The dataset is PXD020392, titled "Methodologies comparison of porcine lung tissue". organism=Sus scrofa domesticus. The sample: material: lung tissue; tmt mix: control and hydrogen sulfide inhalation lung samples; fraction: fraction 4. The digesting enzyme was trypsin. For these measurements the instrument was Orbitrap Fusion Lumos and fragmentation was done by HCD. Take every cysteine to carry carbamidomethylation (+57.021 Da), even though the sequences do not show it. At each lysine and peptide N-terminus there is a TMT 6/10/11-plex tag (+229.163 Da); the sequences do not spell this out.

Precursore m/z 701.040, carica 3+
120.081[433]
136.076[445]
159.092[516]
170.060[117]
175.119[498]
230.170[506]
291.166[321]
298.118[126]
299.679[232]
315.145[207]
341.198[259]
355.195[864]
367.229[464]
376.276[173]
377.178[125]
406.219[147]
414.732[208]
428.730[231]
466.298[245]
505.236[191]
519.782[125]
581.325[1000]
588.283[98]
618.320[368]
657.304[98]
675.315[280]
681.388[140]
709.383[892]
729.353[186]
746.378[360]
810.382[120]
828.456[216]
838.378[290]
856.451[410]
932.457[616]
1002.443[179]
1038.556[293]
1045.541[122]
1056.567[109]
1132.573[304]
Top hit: HVDQFLSIWQLQSDR (confident)
Modified residues: only the fixed ones
Formula: C92[13C]4H146N25[15N]O27
Monoisotopic mass: 2100.0955 Da
Matched intensity: 78%
Order taken from the database: S13-D14
Annotated peaks:
120.081[433] "imm(F)"
136.076[445] "none"
159.092[516] "imm(W)"
170.060[117] "none"
175.119[498] "y1"
230.170[506] "tag ion"
291.166[321] "b3^2"
298.118[126] "none"
299.679[232] "none"
315.145[207] "WQ internal"
341.198[259] "none"
355.195[864] "b4^2"
367.229[464] "b1"
376.276[173] "none"
377.178[125] "y3"
406.219[147] "none"
414.732[208] "none"
428.730[231] "b5^2"
466.298[245] "b2"
505.236[191] "y4"
519.782[125] "b7-18^2"
581.325[1000] "b3"
588.283[98] "none"
618.320[368] "y5"
657.304[98] "none"
675.315[280] "none"
681.388[140] "a4"
709.383[892] "b4"
729.353[186] "y6-17"
746.378[360] "y6"
810.382[120] "none"
828.456[216] "a5"
838.378[290] "none"
856.451[410] "b5"
932.457[616] "y7"
1002.443[179] "none"
1038.556[293] "b7-18"
1045.541[122] "y8"
1056.567[109] "b7"
1132.573[304] "y9"